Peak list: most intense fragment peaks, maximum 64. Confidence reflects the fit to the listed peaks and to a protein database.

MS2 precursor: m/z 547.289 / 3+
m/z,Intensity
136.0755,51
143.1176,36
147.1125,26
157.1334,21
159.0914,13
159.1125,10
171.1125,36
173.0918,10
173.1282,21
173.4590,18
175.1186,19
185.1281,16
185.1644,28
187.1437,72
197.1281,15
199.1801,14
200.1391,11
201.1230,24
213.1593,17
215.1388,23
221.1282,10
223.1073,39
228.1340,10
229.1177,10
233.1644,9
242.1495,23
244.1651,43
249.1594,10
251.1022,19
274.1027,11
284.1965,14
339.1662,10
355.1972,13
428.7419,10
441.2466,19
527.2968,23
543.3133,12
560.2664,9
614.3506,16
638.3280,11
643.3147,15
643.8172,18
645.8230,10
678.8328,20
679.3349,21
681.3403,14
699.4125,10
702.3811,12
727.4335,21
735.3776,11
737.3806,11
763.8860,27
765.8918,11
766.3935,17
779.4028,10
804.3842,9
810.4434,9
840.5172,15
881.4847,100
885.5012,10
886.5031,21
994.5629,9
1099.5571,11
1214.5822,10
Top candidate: IGLAADSMPEKPWPK (99%)
Formula: C75H118N18O21S | Theoretical neutral mass: 1638.8440 Da | Precursor neutral mass: 1638.845 Da | Order not fixed by the main ion series: S7-M8, P9-K11, P12-W13
Fragment matches: 143.1176 [a2]; 147.1125 [y1]; 159.0914 [imm. W]; 171.1125 [b2]; 242.1495 [int(GLA)]; 244.1651 [y2]; 274.1027 [int(ADS)]; 284.1965 [b3]; 355.1972 [int(PEK)]; 441.2466 [y7 2+]; 527.2968 [y4]; 638.3280 [int(PEKPW)]; 643.3147 [y11 2+]; 643.8172 [y11 2+ M+1]; 678.8328 [y12 2+]; 679.3349 [y12 2+ M+1]; 735.3776 [y13 2+]; 763.8860 [y14 2+]; 881.4847 [y7]; 1099.5571 [y9]; 1214.5822 [y10]

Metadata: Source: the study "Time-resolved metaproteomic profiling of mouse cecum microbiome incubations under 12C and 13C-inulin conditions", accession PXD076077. The digestion used trypsin. Spectra were recorded on Orbitrap Fusion using HCD fragmentation.